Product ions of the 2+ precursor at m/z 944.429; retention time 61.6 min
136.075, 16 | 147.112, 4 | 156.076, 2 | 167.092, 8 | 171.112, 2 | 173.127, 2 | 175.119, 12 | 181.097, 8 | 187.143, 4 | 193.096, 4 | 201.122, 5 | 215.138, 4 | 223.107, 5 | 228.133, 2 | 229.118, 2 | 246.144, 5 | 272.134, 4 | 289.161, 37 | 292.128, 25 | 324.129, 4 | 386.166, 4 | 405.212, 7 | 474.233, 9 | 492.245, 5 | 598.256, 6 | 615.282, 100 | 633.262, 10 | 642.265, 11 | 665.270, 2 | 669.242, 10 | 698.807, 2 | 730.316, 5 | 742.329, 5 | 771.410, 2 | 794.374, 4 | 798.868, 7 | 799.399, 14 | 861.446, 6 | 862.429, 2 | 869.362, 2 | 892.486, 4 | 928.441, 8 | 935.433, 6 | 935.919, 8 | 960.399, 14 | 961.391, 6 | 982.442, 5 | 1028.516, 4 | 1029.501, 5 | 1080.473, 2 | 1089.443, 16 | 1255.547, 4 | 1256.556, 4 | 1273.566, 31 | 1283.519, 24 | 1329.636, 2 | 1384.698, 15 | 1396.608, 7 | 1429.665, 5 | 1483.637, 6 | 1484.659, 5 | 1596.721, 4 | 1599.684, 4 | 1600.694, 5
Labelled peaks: y1 175.119, y2 289.161, y5 615.282, y6 730.316, y8 960.399, y9 1089.443, y10 1283.519, y10 2+ 642.265, y11 1396.608, y11 2+ 698.807, y12 1483.637, y12 2+ 742.329, y13 1596.721, y13 2+ 798.868, b2 292.128, b3 405.212, b4 492.245, b6 799.399, b7 928.441, b8 1029.501, b10 1273.566, b12 1484.659, b13 1599.684, y2-NH3 272.134, y5-NH3 598.256, y10-H2O 2+ 633.262, b4-H2O 474.233, b10-H2O 1255.547, a6 771.410, prec-NH3 2+ 935.919, int. LS-CO 173.127, int. LS 201.122, int. H(cam)E 324.129, Imm-Y 136.075, b10-H2O iso1 1256.556, b13 iso1 1600.694
Plausible peptides:
1. YQLSIH(cam)ETEDPNDNR [probable, 90%]
Modified residues: carbamidomethylation on H6
Monoisotopic mass: 1886.8395 Da
Explained intensity: 77%
Bond coverage: 12 of 14
Source protein: Sodium/potassium-transporting ATPase subunit alpha-3 (Atp1a3, Q6PIC6)
Species: Mus musculus
Neutral mass: 1886.843 Da

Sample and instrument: This one is from Mus musculus. Enzyme: trypsin. Spectra from Q Exactive Plus, fragmentation method HCD.